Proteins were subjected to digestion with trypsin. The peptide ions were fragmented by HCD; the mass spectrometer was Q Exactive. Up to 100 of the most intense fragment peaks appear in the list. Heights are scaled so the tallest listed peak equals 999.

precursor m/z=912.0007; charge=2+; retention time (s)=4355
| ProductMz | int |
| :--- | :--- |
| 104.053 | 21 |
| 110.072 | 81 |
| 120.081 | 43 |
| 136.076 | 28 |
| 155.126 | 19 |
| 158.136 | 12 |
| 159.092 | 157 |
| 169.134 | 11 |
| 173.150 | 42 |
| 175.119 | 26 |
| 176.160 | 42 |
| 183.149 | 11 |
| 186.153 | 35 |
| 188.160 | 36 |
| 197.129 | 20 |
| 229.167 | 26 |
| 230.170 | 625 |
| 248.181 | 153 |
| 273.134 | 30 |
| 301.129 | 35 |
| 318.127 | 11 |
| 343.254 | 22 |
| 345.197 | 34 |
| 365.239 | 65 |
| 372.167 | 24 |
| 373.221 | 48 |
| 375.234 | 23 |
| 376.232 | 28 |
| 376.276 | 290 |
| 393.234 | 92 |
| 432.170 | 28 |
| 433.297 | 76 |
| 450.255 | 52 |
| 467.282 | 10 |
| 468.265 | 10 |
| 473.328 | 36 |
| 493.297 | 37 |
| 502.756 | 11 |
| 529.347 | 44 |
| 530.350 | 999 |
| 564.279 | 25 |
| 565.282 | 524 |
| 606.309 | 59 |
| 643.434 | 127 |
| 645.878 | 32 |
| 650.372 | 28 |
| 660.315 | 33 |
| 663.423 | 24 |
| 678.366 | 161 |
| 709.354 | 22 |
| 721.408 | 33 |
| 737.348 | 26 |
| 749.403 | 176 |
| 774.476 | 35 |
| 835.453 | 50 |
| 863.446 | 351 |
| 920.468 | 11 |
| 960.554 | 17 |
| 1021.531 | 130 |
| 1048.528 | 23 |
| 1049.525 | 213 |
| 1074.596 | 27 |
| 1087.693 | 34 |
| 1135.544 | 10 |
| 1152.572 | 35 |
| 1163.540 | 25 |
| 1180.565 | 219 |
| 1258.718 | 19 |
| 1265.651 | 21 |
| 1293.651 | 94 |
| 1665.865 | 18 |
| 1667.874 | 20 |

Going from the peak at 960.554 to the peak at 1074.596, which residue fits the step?
Between the peaks lies a gap of 114.042, matching asparagine (N), for which the residue mass is 114.043.

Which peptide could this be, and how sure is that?
(+229.16)-YGDLANWMIPGK(+229.16)
Conf.: 0.99

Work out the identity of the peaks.
376.276 y1, 433.297 y2, 530.350 y3, 643.434 y4, 774.476 y5, 960.554 y6, 1074.596 y7, 1258.718 y9, 393.234 b1, 450.255 b2, 565.282 b3, 678.366 b4, 749.403 b5, 863.446 b6, 1049.525 b7, 1180.565 b8, 1293.651 b9, 1163.540 b8-NH3, 365.239 a1, 650.372 a4, 721.408 a5, 835.453 a6, 1021.531 a7, 1152.572 a8, 1265.651 a9, 273.134 internal-NW-CO, 301.129 internal-NW, 318.127 internal-WM, 372.167 internal-ANW, 432.170 internal-NWM, 104.053 imm(M), 136.076 imm(Y), 159.092 imm(W), 230.170 tag ion
Probable second peptide in the scan: (+229.16)-DFNMPLTISSLK(+229.16), 2+, precursor 912.52. Ions: 606.309 b3, 663.423 y4, 737.348 b4, 1048.528 b7, 1087.693 y8